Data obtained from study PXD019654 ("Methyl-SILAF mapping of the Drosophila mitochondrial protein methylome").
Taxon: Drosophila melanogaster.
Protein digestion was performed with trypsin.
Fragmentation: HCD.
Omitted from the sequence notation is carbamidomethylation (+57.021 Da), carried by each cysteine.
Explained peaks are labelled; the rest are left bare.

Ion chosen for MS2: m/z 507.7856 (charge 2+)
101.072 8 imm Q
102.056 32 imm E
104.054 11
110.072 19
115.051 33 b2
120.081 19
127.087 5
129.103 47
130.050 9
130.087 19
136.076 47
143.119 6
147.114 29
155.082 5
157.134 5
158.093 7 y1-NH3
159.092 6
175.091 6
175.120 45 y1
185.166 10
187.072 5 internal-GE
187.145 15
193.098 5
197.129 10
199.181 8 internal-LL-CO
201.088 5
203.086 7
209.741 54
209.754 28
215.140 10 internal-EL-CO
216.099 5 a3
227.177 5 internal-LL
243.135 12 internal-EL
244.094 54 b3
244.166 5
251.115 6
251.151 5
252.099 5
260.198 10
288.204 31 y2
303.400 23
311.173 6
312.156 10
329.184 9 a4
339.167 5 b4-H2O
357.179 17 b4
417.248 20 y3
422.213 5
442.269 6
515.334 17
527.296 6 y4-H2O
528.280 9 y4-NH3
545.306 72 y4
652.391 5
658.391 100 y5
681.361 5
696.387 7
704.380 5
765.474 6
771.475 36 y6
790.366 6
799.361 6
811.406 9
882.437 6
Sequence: GGELLQEIR - 0.99
PTMs: none; Error: +6.0 ppm; Share of listed intensity explained: 50%; Backbone bonds with an ion: 7 of 8; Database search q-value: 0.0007; Source protein: Tudor and KH domain-containing protein homolog (papi, Q9VQ91); Protein positions: 155-163; Residues the ladder does not order: none